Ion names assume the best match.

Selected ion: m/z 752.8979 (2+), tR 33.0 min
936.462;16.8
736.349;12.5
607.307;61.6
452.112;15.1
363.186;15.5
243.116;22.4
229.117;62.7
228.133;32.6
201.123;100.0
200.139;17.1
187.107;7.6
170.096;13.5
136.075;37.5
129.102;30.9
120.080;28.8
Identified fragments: 363.186 y3 +SEK, 607.307 y5 +PF, 736.349 y6 +E, 936.462 y8 +SL, 229.117 b2 +DL, 129.102 y1-H2O, 201.123 a2, 200.139 internal LN-CO, 228.133 internal LN, 120.080 immonium F
Top candidate: DLLNLSLEPFSEK (90%)
Modified residues: none | Elemental formula: C68H109N15O23 | Precursor error: -0.5 ppm | Cleavages seen: 5 of 12 | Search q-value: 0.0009 | Neutral mass: 1503.781 Da | Order not fixed by the main ion series: D1-L2, L3-L5, S6-L7, P9-F10, S11-K13

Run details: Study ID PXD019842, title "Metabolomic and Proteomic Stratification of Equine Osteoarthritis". Sample: Equus caballus. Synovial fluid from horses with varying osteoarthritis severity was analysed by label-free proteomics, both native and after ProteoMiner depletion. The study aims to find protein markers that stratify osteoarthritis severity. The sample: material: synovial fluid; extract: ProteoMiner depleted. The sample was digested using trypsin. The measurements were made on Q Exactive.